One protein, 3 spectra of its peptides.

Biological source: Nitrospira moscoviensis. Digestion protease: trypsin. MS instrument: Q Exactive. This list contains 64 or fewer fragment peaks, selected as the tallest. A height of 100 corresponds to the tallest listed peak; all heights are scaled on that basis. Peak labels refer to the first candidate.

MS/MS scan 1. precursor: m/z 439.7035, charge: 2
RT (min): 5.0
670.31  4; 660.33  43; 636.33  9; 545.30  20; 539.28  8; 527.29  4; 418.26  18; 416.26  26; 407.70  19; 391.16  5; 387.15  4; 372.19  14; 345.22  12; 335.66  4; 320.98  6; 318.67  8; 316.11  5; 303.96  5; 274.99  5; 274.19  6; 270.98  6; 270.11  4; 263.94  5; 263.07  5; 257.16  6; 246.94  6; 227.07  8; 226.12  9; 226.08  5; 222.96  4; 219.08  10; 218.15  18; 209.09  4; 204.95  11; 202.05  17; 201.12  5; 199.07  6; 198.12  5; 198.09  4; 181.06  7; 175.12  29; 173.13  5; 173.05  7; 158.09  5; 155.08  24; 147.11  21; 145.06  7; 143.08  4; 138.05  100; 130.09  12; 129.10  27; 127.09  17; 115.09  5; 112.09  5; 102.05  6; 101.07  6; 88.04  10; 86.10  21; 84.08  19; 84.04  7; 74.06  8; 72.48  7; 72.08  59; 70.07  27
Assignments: y1 +R (175.12), y2 +V (274.19), y3 +A (345.22), y4 +A (416.26), y5 +E (545.30), y6 +D (660.33), b2 +AM(+15.99) (219.08), y1-NH3 (158.09), y2-NH3 (257.16), y5-H2O (527.29), b2-CH4SO (155.08), b3-CH4SO (270.11), precursor-CH4SO++ (407.70), int(DEA) (316.11), int(DEAA) (387.15), immonium V (72.08), immonium E-H2O (84.04), immonium D (88.04), immonium E (102.05), immonium R-NH3 (112.09)
Candidate sequences:
  AM(+15.99)DEAAVR [0.99]

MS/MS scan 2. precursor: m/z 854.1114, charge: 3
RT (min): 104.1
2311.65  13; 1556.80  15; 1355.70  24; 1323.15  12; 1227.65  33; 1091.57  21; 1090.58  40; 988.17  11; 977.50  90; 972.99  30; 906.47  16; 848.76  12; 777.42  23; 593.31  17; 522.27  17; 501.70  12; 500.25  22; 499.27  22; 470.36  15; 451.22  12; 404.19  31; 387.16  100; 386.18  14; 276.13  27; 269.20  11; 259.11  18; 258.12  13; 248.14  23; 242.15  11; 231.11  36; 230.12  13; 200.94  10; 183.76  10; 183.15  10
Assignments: y3 +FER (451.22), y4 +A (522.27), y5 +A (593.31), y7 +AI (777.42), y8 +E (906.47), y9 +A (977.50), y10 +I (1090.58), y11 +H (1227.65), y12 +Q (1355.70), y19++ (972.99), b2 +QF (276.13), b3 +Q (404.19), b2-H2O (258.12), b2-NH3 (259.11), b3-H2O (386.18), b3-NH3 (387.16), b4-H2O (499.27), b4-NH3 (500.25), a2 (248.14), int(QL) (242.15)
Candidate sequences:
  QFQLVFGGGASLQHIAEAIAAFER [0.99]

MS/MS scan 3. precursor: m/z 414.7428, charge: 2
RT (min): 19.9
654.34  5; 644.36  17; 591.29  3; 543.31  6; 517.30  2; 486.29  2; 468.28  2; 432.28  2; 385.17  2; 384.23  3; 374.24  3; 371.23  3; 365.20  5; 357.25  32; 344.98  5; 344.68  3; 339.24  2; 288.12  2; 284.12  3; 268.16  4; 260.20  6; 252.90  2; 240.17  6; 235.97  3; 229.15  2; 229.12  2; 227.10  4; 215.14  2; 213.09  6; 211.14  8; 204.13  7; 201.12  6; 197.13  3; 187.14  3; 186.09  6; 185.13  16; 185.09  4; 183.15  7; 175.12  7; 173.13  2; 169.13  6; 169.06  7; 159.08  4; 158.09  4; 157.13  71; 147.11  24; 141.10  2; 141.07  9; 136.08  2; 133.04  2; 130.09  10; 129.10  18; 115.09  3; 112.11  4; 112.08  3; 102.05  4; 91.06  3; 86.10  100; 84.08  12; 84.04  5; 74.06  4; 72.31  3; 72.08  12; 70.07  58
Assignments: y1 +K (147.11), y2 +L (260.20), y3 +P (357.25), y4 +E (486.29), y5 +G (543.31), y6 +T (644.36), b2 +AL (185.13), y1-H2O (129.10), y1-NH3 (130.09), y3-H2O (339.24), y4-H2O (468.28), b3-H2O (268.16), a2 (157.13), int(TG-H2O) (141.07), int(TG) (159.08), int(PL-CO) (183.15), int(LT-CO) (187.14), int(LT-H2O) (197.13), int(PL) (211.14), int(LT) (215.14), int(EP) (227.10), int(GEP) (284.12), int(TGE) (288.12), int(TGEP) (385.17), immonium P (70.07), immonium T (74.06), immonium E-H2O (84.04), immonium K-NH3 (84.08), immonium L/I (86.10), immonium E (102.05)
Candidate sequences:
  ALTGEPLK [0.99]

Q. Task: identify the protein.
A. Methylamine utilization protein MauG (ccA1, A0A0K2G8U7).

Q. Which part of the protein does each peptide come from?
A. QFQLVFGGGASLQHIAEAIAAFER (149-172), AMDEAAVR (191-198), ALTGEPLK (316-323).

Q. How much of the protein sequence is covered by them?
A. covered=40; length=331 residues; coverage=12%